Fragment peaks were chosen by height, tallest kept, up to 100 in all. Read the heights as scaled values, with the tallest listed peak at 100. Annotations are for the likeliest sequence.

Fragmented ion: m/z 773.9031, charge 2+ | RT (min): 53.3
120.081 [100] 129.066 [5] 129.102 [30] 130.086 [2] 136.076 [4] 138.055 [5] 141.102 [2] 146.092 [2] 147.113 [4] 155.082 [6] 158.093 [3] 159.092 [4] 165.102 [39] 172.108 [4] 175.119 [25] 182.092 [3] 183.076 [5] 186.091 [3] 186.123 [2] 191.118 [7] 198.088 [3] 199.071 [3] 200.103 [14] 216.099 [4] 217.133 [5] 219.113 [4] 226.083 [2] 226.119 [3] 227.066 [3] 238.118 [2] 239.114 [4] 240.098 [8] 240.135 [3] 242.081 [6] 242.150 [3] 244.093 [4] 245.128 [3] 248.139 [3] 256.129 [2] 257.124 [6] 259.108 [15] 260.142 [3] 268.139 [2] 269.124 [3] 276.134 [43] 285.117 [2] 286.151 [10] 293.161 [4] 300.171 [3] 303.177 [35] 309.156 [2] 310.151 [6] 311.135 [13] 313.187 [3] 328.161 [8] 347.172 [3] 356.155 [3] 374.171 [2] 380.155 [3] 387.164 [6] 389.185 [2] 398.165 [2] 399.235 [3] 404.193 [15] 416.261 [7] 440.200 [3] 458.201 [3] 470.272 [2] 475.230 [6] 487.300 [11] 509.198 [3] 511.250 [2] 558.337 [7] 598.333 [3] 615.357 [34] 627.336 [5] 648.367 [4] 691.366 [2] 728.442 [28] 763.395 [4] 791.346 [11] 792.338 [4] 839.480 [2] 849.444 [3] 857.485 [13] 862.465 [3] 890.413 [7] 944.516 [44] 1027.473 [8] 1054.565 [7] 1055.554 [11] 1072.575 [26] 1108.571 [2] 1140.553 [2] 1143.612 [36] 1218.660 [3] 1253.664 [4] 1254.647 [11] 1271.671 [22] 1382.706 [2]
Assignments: {"120.081": "immonium F", "129.066": "GA internal", "158.093": "y1-NH3+", "172.108": "QA-CO internal", "175.119": "y1+", "198.088": "QS-H2O internal", "200.103": "QA internal", "216.099": "QS internal", "242.150": "LQ internal", "248.139": "a2+", "257.124": "QQ internal", "259.108": "b2-NH3+", "276.134": "b2+", "286.151": "y2-NH3+", "303.177": "y2+", "313.187": "ALQ internal", "328.161": "QQA internal", "387.164": "b3-NH3+", "399.235": "y3-NH3+", "404.193": "b3+", "416.261": "y3+", "458.201": "b4-NH3+", "470.272": "y4-NH3+", "475.230": "b4+", "487.300": "y4+", "558.337": "y5+", "598.333": "y6-NH3+", "615.357": "y6+", "627.336": "y12-H2O++", "691.366": "y13-H2O++", "728.442": "y7+", "839.480": "y8-H2O+", "857.485": "y8+", "944.516": "y9+", "1054.565": "y10-H2O+", "1055.554": "y10-NH3+", "1072.575": "y10+", "1143.612": "y11+", "1253.664": "y12-H2O+", "1254.647": "y12-NH3+", "1271.671": "y12+", "1382.706": "y13-NH3+"}
First choice: FQQAQSELGAALQR
P(correct): 99%
PTMs: none
Molecular formula: C66H107N21O22
Share of listed intensity explained: 68%
Precursor neutral mass: 1545.792 Da
Order not shown by the fragments: F1-Q2

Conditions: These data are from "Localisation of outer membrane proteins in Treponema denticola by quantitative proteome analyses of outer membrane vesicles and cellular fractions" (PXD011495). Sample: Treponema denticola ATCC 35405. Sample details: strain: ATCC 35405. The protease here was trypsin. Recorded on Q Exactive.